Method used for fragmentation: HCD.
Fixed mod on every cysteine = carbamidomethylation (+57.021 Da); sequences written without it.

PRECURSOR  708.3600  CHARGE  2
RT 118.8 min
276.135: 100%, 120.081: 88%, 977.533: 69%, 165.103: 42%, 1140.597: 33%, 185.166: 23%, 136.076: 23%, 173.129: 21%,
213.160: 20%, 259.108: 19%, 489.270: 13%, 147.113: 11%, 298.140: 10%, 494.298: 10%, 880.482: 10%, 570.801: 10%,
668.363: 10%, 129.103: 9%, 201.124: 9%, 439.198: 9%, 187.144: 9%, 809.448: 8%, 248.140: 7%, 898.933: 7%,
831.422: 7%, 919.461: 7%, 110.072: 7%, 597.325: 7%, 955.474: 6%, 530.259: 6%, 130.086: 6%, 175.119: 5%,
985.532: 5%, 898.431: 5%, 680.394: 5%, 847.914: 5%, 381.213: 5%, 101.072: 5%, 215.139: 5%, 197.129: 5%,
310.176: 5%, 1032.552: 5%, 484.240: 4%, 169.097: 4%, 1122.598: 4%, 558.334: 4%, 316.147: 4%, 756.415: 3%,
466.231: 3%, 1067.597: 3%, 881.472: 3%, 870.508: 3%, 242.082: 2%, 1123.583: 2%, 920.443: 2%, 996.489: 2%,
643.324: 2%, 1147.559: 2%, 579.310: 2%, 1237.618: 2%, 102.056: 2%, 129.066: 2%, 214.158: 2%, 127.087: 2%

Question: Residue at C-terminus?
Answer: Lysine [K].

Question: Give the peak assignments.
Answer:
147.113: y1
310.176: y2
381.213: y3
494.298: y4
680.394: y6
809.448: y7
880.482: y8
977.533: y9
489.270: y9^2+
1140.597: y10
570.801: y10^2+
276.135: b2
439.198: b3
129.103: y1-H2O
130.086: y1-NH3
259.108: b2-NH3
248.140: a2
169.097: internal-PA
185.166: internal-VL-CO
213.160: internal-VL
298.140: internal-PAE
484.240: internal-PAESV
597.325: internal-PAESVL
101.072: immonium Q
102.056: immonium E
120.081: immonium F
136.076: immonium Y

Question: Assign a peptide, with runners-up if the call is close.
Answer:
1) FQYPAESVLAYK [90%]

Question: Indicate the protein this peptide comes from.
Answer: NAD(P)H dehydrogenase [quinone] 1 (NQO1, P15559), residues 66 to 77.